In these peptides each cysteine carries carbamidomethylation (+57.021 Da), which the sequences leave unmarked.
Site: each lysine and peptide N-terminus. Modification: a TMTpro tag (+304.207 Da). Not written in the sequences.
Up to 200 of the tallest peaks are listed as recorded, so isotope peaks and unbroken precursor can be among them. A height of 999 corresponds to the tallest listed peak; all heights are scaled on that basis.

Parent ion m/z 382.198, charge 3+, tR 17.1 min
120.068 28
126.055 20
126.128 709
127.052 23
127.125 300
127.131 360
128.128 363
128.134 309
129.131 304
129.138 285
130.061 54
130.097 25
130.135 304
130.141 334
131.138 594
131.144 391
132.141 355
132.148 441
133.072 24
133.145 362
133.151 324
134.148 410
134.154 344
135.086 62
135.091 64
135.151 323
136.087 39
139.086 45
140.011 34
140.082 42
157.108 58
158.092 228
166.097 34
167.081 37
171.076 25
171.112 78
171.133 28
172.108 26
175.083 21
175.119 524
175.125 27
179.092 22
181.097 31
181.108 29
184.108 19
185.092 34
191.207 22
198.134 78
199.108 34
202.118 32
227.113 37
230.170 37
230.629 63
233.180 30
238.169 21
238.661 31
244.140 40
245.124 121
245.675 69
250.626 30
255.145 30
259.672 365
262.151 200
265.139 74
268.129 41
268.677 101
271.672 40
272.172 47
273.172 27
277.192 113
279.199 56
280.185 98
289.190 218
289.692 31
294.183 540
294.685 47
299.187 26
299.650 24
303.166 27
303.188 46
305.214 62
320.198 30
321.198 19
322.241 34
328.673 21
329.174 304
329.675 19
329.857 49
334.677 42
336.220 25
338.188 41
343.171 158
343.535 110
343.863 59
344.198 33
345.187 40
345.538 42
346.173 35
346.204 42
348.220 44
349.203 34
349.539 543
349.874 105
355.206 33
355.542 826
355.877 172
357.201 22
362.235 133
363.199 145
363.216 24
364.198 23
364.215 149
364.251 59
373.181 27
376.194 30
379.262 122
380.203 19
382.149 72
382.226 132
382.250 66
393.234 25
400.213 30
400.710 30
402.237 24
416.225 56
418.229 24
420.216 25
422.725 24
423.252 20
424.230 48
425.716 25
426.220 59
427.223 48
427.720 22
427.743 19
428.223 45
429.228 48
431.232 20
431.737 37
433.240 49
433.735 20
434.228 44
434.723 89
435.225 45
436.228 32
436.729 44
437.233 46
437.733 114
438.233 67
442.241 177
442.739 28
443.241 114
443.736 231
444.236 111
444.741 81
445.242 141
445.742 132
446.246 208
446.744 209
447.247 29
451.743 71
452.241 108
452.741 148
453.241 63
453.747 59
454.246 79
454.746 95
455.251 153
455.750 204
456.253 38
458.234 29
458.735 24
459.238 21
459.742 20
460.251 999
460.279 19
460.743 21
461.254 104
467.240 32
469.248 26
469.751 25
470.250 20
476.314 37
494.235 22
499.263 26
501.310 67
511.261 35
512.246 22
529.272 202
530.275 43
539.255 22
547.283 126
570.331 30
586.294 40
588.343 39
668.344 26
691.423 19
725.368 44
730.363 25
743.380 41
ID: GRS(ph)PTSR (confidence 99%)
Molecular formula: C37[13C]7H79N14[15N]2O17P; Calculated mass: 1143.5722 Da; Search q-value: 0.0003; Protein match: Serine/threonine-protein kinase PAK 6 (PAK6, Q9NQU5); Position in protein: 102-108; Protein's organism: Homo sapiens; Neutral mass: 1143.572 Da; Stretches of unproven order: none
Peak labels:
- 175.12: y(1)
- 262.15: y(2)
- 363.20: y(3)
- 460.25: y(4)
- 230.63: y(4)²⁺
- 362.24: b(1)
- 259.67: b(2)²⁺
- 343.17: b(3)²⁺
- 157.11: y(1)-H2O
- 158.09: y(1)-NH3
- 244.14: y(2)-H2O
- 245.12: y(2)-NH3
- 345.19: y(3)-H2O
- 346.17: y(3)-NH3
- 442.24: y(4)-H2O
- 529.27: y(5)-H3PO4
- 265.14: y(5)-H3PO4²⁺
- 501.31: b(2)-NH3
- 294.18: b(3)-H3PO4²⁺
- 393.23: b(5)-H3PO4²⁺
- 349.54: precursor-H3PO4³⁺
- 376.19: precursor-H2O³⁺
- 171.11: int PT-CO
- 181.10: int PT-H2O
- 199.11: int PT
- 305.21: tag ion
- 126.13: reporter ion
- 127.13: reporter ion
- 127.13: reporter ion
- 128.13: reporter ion
- 128.13: reporter ion
- 129.13: reporter ion
- 129.14: reporter ion
- 130.14: reporter ion
- 130.14: reporter ion
- 131.14: reporter ion
- 131.14: reporter ion
- 132.14: reporter ion
- 132.15: reporter ion
- 133.15: reporter ion
- 133.15: reporter ion
- 134.15: reporter ion
- 134.15: reporter ion
- 135.15: reporter ion
- 294.69: b(3)-H3PO4²⁺ isotope
- 349.87: precursor-H3PO4³⁺ isotope
- 364.20: y(3) isotope
- 443.24: y(4)-H2O isotope
- 461.25: y(4) isotope
- 530.28: y(5)-H3PO4 isotope

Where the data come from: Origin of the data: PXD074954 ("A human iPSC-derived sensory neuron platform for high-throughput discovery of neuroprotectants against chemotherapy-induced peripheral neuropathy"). The sample derives from Homo sapiens. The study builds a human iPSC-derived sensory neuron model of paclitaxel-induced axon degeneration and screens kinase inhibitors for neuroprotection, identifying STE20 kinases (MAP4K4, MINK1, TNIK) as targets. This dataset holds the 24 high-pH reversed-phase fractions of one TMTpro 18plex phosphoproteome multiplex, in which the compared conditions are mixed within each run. Proteins were digested with trypsin. Mass spectrometer: Orbitrap Ascend. Fragmentation method: HCD.